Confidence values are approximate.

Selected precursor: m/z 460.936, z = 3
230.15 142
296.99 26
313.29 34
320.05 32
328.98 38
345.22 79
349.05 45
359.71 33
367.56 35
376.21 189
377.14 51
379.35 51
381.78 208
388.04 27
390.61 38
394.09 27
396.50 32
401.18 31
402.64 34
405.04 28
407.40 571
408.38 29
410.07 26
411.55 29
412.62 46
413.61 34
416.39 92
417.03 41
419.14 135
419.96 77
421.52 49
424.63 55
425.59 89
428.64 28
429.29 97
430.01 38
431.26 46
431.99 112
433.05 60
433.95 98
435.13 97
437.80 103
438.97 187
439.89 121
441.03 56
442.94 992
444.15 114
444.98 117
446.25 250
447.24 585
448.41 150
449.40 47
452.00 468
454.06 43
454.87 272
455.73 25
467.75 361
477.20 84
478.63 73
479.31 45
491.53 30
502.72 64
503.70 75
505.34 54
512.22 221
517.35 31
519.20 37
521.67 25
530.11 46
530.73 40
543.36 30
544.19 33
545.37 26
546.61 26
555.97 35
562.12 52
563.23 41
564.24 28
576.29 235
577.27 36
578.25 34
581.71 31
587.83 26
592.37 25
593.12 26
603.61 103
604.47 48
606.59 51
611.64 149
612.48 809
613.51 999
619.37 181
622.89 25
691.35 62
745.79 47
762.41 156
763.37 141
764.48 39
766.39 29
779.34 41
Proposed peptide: [TMT6plex]-FQTRGDAK[TMT6plex], probability 99%
Theoretical neutral mass: 1379.7927 Da | Explained intensity: 20% | Backbone bonds with an ion: 4 of 7 | Source protein: Pyruvate kinase PKLR (Pklr, P12928) | Residues: 191-198 | Organism: Rattus norvegicus | Measured neutral mass: 1379.786 Da | Stretches of unproven order: F1-Q2, T3-R4, G5-D6
Labelled peaks: 447.24 (y2+), 467.75 (b6++), 381.78 (b4++), 376.21 (y1+), 438.97 (y6++), 619.37 (y4+), 762.41 (b4+), 448.41 (y2+ iso1), 429.29 (y2-H2O+), 477.20 (a2+), 505.34 (b2+)

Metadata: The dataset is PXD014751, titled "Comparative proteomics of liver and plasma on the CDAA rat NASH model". Organism of origin: Rattus norvegicus. Sample conditions: strain: Han Wistar (RjHan:WI); time: 12 weeks on diet; diet: CDAA and CSAA animals mixed in one TMT plex. The proteins had been digested by trypsin. Instrument: Orbitrap Fusion Lumos (fragmentation by CID). Fragment tolerance: 0.5 m/z.